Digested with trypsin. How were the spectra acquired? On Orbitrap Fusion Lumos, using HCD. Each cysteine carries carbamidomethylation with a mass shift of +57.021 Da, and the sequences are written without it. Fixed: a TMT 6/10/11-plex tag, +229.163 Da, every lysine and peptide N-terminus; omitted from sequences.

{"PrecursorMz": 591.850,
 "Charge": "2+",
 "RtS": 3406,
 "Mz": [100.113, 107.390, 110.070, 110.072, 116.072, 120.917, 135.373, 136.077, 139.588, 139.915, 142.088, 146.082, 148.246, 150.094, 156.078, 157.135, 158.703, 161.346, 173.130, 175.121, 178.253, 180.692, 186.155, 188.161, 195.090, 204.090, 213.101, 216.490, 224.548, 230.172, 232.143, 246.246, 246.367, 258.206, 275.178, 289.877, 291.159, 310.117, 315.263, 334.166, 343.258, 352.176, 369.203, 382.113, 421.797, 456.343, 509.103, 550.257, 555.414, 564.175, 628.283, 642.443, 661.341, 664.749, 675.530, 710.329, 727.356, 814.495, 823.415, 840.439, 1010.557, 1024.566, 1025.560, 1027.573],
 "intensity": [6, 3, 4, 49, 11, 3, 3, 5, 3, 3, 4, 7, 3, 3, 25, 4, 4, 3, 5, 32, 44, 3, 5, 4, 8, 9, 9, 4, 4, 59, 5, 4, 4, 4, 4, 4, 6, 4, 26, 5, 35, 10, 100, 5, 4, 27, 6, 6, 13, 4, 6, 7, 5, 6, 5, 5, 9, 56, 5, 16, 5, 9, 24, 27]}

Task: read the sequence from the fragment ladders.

The uncharged mass of the precursor at m/z 591.850 (2+) is 1181.685 Da.

y ladder (C-terminus first), start = water + proton (19.018):
y1 175.121: +156.103 = R
y2 232.143: +57.022 = G
y3 369.203: +137.060 = H
y? 628.283: +259.080 = possibly C(+57.02) + V, or M + Q
y? 727.356: +99.073 = V
y? 840.439: +113.083 = L/I
Remainder from the last y ion to MH+: 342.25 = L/I with the terminal +229.16

b ions in order from the N-terminus, measured from a proton (1.007):
b1 343.258: +342.251 = L/I with the terminal +229.16
b2 456.343: +113.085 = L/I
b3 555.414: +99.071 = V
b4 642.443: +87.029 = S
b6 814.495: +172.052 = possibly D + G
MH+ less water exceeds the last b ion by 350.19, corresponding to a gap, not read here

Putting the steps together: LLVS{172.052}HGR. This is not a full sequence. Leu and Ile weigh the same, so both are written L.

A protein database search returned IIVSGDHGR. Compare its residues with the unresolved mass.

172.052 Da is GD, whose residues add up to 172.048.
Total: 1181.672 Da calculated, 1181.685 Da from the precursor.

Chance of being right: 99%
Fragment annotation:
110.072  Imm-H
175.121  y1
195.090  internal HG
230.172  tag ion
232.143  y2
310.117  internal GDH
315.263  a1
343.258  b1
352.176  y3-17
369.203  y3
456.343  b2
555.414  b3
628.283  y6
642.443  b4
710.329  y7-17
727.356  y7
814.495  b6
823.415  y8-17
840.439  y8